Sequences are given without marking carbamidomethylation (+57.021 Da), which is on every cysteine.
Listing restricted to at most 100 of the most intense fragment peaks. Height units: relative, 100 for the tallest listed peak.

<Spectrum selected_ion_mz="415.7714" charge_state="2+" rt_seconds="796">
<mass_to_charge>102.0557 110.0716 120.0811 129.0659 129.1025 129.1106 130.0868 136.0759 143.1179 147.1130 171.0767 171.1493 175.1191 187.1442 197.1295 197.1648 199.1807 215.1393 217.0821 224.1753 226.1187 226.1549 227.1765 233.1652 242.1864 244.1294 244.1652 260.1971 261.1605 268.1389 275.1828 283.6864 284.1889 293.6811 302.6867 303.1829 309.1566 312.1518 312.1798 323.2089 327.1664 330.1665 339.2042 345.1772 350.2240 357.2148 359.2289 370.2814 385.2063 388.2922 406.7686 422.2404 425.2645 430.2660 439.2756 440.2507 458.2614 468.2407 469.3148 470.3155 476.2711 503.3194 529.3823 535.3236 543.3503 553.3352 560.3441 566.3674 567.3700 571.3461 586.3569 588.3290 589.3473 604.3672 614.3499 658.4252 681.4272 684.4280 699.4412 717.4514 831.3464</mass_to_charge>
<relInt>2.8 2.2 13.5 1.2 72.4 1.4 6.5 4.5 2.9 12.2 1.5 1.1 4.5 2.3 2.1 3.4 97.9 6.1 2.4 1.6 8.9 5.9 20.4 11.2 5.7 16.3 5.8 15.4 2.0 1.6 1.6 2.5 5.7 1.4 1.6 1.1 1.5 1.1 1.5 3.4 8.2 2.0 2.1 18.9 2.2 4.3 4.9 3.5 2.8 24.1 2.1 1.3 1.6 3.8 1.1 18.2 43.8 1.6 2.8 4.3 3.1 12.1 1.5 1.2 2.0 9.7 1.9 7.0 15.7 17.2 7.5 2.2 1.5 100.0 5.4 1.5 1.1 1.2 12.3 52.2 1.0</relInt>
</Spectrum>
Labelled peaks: y1 at 147.1130; y2 at 260.1971; y3 at 388.2922; y4 at 503.3194; y5 at 604.3672; y5++ at 302.6867; y6 at 717.4514; y6++ at 359.2289; b2 at 227.1765; b5 at 571.3461; b6 at 684.4280; y1-H2O at 129.1025; y1-NH3 at 130.0868; y2-H2O at 242.1864; y3-H2O at 370.2814; y5-H2O at 586.3569; y5-H2O++ at 293.6811; y6-H2O at 699.4412; y6-H2O++ at 350.2240; b5-H2O at 553.3352; a2 at 199.1807; a5 at 543.3503; precursor-H2O++ at 406.7686; int LT-CO at 187.1442; int LT-H2O at 197.1295; int LT at 215.1393; int TD at 217.0821; int DK at 244.1294; int TDK-H2O at 327.1664; int LTD at 330.1665; int TDK at 345.1772; int DKL at 357.2148; int LTDK at 458.2614
Best hit: ILTDKLK
Conf.: firm, 99%
Mass error: +1.1 ppm
Intensity explained: 77%
Bond coverage: 6 of 6
Measured neutral mass: 829.528 Da
Order not shown by the fragments: none

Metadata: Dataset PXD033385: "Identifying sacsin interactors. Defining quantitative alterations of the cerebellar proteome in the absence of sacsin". Species in the dataset: Homo sapiens and Mus musculus. Sample details: strain: SH-SY5Y; material: SH-SY5Y cells differentiated into neurons; genotype: wild type; treatment: anti-sacsin immunoprecipitation; extract: sacsin immunoprecipitation eluate; method: Q Exactive HF. Proteins were digested with trypsin. Ions fragmented via HCD.